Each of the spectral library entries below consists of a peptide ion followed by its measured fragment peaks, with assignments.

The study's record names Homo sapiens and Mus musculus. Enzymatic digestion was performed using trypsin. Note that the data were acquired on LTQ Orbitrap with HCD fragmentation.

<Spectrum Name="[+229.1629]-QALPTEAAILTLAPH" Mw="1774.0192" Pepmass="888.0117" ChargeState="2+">
<m_z>110.071 156.077 178.350 230.170 235.119 253.129 310.140 328.150 330.233 358.228 376.276 399.187 401.270 426.244 429.265 435.249 435.751 470.224 470.768 514.355 531.261 542.349 557.386 644.345 665.348 729.434 740.450 757.428 778.432 857.491 869.491 885.487 891.516 940.528 998.570 1011.565 1012.568 1019.574 1124.649 1125.651</m_z>
<rel_int>21 84 14 59 73 63 8 10 8 31 20 10 9 30 58 16 17 10 23 12 84 100 11 41 18 9 9 28 18 8 25 47 9 23 15 44 55 11 11 17</rel_int>
<annotation>"imm H" "y1" "" "whole tag" "y2-18" "y2" "internal PTE-18" "internal PTE" "a1" "b1" "" "internal PTEA" "a2" "" "b2" "" "" "internal PTEAA" "" "a3" "" "b3" "" "" "" "" "b5" "" "" "" "b6" "" "" "b7" "" "b8" "b8+i" "" "b9" ""</annotation>
</Spectrum>
Confidence: secure

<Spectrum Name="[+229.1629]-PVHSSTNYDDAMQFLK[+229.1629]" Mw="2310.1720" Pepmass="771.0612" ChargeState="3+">
<m_z>110.071 136.075 175.118 178.346 178.353 197.128 213.086 230.170 242.149 248.180 277.085 282.178 376.275 426.291 446.235 467.749 476.755 489.359 517.271 563.349 593.279 600.318 630.355 636.426 650.380 664.315 673.312 729.359 747.459 759.397 764.484 793.357 812.395 876.394 888.439 940.392 952.503 999.474 1016.496 1129.579</m_z>
<rel_int>30 17 56 67 29 15 21 100 20 16 25 21 83 36 22 18 20 54 28 30 45 16 30 42 15 45 34 42 18 30 20 87 21 44 35 51 15 18 27 31</rel_int>
<annotation>"imm H" "imm Y" "" "" "" "" "" "whole tag" "" "" "" "b3(2+)" "y1" "b2" "" "b7-18(2+)" "b7(2+)" "y2" "" "b3" "" "" "" "y3" "b4" "b10-18(2+)" "b10(2+)" "" "y4-17" "" "y4" "" "" "" "" "" "b7" "" "" ""</annotation>
</Spectrum>
Confidence: secure

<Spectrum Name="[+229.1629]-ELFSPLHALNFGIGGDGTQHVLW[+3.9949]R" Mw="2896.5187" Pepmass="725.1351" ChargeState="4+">
<m_z>110.071 120.081 175.118 178.349 209.103 230.170 234.123 262.118 319.139 348.166 357.705 359.212 365.192 376.276 433.297 472.296 478.276 513.302 527.299 562.817 577.344 619.364 676.381 688.385 706.395 714.403 741.448 778.425 803.451 831.458 842.461 888.537 916.532 979.522 1000.530 1172.576 1229.598 1291.700 1399.704 1400.705</m_z>
<rel_int>84 16 19 21 13 19 7 11 9 16 8 12 14 8 9 17 32 11 41 33 28 31 17 21 55 32 7 14 8 7 11 25 100 9 19 8 32 18 9 10</rel_int>
<annotation>"imm H" "imm F" "y1" "" "internal HA" "whole tag" "internal NF-28" "internal NF" "internal NFG" "y2-17" "y5(2+)" "b1" "y2" "" "" "b2" "y3" "" "b7(2+)" "b8(2+)" "y4" "b3" "b10(2+)" "b4-18" "b4" "y5" "" "b12(2+)" "b5" "" "y6" "a6" "b6" "" "y8" "y10" "y11" "" "y13" "y13+i"</annotation>
</Spectrum>
Confidence: probable

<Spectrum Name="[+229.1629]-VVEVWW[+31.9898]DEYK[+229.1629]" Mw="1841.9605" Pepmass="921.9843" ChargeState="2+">
<m_z>110.071 120.081 136.075 159.091 173.149 175.119 178.344 178.350 186.152 188.159 229.118 230.170 248.180 301.243 328.254 329.238 376.275 400.311 428.306 473.328 529.354 539.338 557.348 628.421 650.369 656.416 668.380 783.406 842.494 859.522 924.461 984.448 1001.474 1060.565 1175.590 1187.553 1286.619 1415.663 1514.727 1687.839</m_z>
<rel_int>4 6 7 5 7 5 10 87 6 7 5 100 11 28 4 39 28 5 22 5 10 13 53 5 5 20 16 10 5 3 4 13 8 4 10 8 4 4 6 5</rel_int>
<annotation>"" "" "imm Y" "imm W" "" "" "" "" "" "" "internal VE" "whole tag" "" "a1" "" "b1" "y1" "a2" "b2" "" "a3" "y2" "b3" "a4" "y3-18" "b4" "y3" "y4" "b5" "" "" "y5-17" "y5" "b6" "b7" "y6" "y7" "y8" "y9" ""</annotation>
</Spectrum>
Confidence: probable

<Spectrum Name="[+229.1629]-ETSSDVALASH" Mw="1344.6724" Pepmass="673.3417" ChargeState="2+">
<m_z>110.071 156.077 157.133 178.352 185.128 197.103 208.071 210.025 225.098 230.170 243.109 296.135 312.166 314.146 331.218 359.213 376.276 424.713 427.230 432.266 460.261 519.298 547.293 604.314 606.329 616.314 630.339 634.324 677.366 731.341 749.351 820.424 847.432 848.419 891.462 901.445 919.457 1004.545 1032.541 1103.577</m_z>
<rel_int>23 61 1 2 2 2 2 2 16 9 23 2 2 5 4 9 2 1 2 2 5 2 5 2 2 2 1 4 4 4 100 4 2 37 5 2 49 2 10 3</rel_int>
<annotation>"imm H" "y1" "internal AL-28" "" "internal AL" "" "" "" "y2-18" "whole tag" "y2" "y3-18" "" "y3" "a1" "b1" "" "" "y4" "a2" "b2" "a3" "b3" "" "a4" "b4-18" "" "b4" "" "b5-18" "b5" "a6" "" "b6" "a7" "b7-18" "b7" "a8" "b8" "b9"</annotation>
</Spectrum>
Confidence: secure